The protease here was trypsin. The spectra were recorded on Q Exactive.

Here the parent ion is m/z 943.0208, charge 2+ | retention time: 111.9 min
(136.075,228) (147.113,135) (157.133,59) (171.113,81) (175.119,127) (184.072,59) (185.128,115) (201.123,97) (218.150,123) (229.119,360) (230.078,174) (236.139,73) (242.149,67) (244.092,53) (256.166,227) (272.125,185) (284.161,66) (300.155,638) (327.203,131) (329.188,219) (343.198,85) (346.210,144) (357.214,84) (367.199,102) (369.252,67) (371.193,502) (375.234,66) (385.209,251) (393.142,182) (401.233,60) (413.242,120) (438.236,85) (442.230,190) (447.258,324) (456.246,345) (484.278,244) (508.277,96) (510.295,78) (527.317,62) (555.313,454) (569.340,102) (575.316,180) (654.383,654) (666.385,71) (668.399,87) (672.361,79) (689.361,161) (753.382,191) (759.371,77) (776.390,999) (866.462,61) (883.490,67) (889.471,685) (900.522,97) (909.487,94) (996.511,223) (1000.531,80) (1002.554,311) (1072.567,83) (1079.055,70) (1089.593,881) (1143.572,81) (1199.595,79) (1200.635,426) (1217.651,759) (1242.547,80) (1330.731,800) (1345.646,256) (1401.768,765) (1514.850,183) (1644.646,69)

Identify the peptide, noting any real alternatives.
VEAALALQSLISNQTQAK
Est. probability: 99%

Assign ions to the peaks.
147.113 -> y1, 218.150 -> y2, 346.210 -> y3, 447.258 -> y4, 575.316 -> y5, 689.361 -> y6, 776.390 -> y7, 889.471 -> y8, 1002.554 -> y9, 1089.593 -> y10, 1217.651 -> y11, 1330.731 -> y12, 1401.768 -> y13, 1514.850 -> y14, 229.119 -> b2, 300.155 -> b3, 371.193 -> b4, 484.278 -> b5, 555.313 -> b6, 668.399 -> b7, 883.490 -> b9, 759.371 -> y7-17, 1072.567 -> y10-17, 1200.635 -> y11-17, 866.462 -> b9-17, 201.123 -> a2, 343.198 -> a4, 527.317 -> a6, 157.133 -> internal-AL-28, 185.128 -> internal-AL, 242.149 -> internal-LQ, 256.166 -> internal-AAL, 272.125 -> internal-EAA, 327.203 -> internal-AALA, 369.252 -> internal-ALAL, 385.209 -> internal-EAAL

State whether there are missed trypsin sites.
None.